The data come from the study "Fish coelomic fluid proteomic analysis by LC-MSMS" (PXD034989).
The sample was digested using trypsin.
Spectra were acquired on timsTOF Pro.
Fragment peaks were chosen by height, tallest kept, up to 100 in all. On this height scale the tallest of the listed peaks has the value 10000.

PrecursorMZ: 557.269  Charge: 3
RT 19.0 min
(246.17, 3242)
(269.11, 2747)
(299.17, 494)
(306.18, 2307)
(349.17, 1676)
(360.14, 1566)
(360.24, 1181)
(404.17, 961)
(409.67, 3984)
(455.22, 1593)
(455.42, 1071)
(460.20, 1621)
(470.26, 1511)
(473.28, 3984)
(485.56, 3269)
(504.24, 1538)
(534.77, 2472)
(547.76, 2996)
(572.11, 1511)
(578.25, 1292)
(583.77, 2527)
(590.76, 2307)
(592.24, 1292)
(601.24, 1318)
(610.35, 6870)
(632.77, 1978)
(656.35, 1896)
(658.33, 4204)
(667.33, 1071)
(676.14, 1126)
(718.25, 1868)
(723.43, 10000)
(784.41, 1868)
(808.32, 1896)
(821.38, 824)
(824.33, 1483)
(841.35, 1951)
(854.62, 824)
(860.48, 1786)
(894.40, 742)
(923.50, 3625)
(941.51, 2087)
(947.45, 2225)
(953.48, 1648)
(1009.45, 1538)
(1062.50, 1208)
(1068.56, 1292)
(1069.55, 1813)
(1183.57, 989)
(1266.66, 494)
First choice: TPC[+57.0215]KDESELHNLAR (secure)
PTMs: carbamidomethylation on C3
Backbone bonds with an ion: 7 of 13
Order not fixed by the main ion series: T1-K4, N11-R14
Assigned peaks: internal NLA (299.17), b7++ (409.67), internal KDES (460.20), y8++ (470.26), y4 (473.28), y9++ (534.77), y10-NH3++ (583.77), b10-NH3++ (590.76), y5 (610.35), y6 (723.43), y9 (1068.56), y10 (1183.57)